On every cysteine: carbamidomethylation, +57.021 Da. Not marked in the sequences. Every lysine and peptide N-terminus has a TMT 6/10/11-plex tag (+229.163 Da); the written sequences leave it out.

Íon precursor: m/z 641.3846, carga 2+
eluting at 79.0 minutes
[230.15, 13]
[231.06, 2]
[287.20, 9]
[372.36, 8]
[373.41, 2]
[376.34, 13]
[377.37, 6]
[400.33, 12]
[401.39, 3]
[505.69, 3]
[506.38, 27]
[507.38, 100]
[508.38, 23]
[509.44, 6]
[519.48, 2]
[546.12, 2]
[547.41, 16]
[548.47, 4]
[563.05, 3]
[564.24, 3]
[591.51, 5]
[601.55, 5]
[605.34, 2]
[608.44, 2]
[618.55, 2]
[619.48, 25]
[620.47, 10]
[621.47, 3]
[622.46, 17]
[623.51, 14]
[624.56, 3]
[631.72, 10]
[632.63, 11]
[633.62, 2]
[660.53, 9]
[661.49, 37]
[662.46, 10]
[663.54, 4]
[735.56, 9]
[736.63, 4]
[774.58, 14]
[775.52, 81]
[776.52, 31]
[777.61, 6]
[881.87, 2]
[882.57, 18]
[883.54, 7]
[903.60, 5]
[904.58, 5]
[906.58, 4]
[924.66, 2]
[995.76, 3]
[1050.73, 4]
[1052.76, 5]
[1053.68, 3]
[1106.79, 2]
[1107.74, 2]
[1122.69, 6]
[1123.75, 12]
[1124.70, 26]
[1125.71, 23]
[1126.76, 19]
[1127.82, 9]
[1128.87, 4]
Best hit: GIFIDMK (99%)
Elemental formula: C54[13C]8H102N10[15N]2O14S | Theoretical neutral mass: 1280.7568 Da | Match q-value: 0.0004 | Measured neutral mass: 1280.755 Da
Peak annotations:
y1: 376.34
y2: 507.38
y3: 622.46
y4: 735.56
y5: 882.57
y6: 995.76
b1: 287.20
b2: 400.33
b3: 547.41
b4: 660.53
b5: 775.52
b6: 906.58
y3-NH3: 605.34
a2: 372.36
a3: 519.48
prec-H2O^2: 632.63
b2+i: 401.39
y2+i: 508.38
b3+i: 548.47
y4+i: 736.63
b5+i: 776.52
y5+i: 883.54

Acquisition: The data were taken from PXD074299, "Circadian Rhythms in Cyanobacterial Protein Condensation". In terms of species, the sample is from Synechococcus elongatus PCC 7942 = FACHB-805. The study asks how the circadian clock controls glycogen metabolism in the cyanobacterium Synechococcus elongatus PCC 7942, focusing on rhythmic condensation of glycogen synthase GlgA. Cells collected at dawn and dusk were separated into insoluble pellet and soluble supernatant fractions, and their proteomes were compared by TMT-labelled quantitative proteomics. The sample: strain: PCC 7942; time: dusk; extract: soluble supernatant fraction. Proteolytic enzyme: trypsin. Spectra were recorded on Orbitrap Fusion Lumos using CID fragmentation. The fragment scans are low resolution (about ±0.5 m/z).